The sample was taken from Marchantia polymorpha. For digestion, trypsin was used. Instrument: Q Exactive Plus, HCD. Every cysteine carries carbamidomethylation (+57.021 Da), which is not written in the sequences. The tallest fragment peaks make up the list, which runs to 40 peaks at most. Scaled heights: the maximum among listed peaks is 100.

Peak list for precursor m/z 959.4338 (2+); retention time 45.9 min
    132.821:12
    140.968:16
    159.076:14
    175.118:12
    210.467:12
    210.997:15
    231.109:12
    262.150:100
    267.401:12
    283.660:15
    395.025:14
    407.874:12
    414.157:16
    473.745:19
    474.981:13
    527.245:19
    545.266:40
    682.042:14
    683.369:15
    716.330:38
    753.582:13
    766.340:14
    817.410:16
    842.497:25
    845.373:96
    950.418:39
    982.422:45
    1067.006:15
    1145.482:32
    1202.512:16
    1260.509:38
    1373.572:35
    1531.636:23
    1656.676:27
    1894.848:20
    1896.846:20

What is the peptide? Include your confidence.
{"IDSAGTIDYHEGNPADSR": "firm, 99%"}

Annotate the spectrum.
y1 +R (175.118), y2 +S (262.150), y7 (716.330), y8 +E (845.373), y9 +H (982.422), y10 +Y (1145.482), y11 +D (1260.509), y14^2 +GTI (766.340), b6 (545.266), b11 (1202.512), b13 +GN (1373.572), b16 +PAD (1656.676), b6-H2O (527.245), p-H2O^2 (950.418), int. SA (159.076)

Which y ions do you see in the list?
y1, y2, y7, y8, y9, y10, y11 and y14.

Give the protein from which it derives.
acid phosphatase (AXG93_4295s1140, A0A176WAK0), residues 422 to 439; the same sequence is also encoded elsewhere (other genes: 1).

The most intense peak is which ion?
The peak at m/z 262.150 comes from y2, that is, the last 2 residues (SR), charge 1+.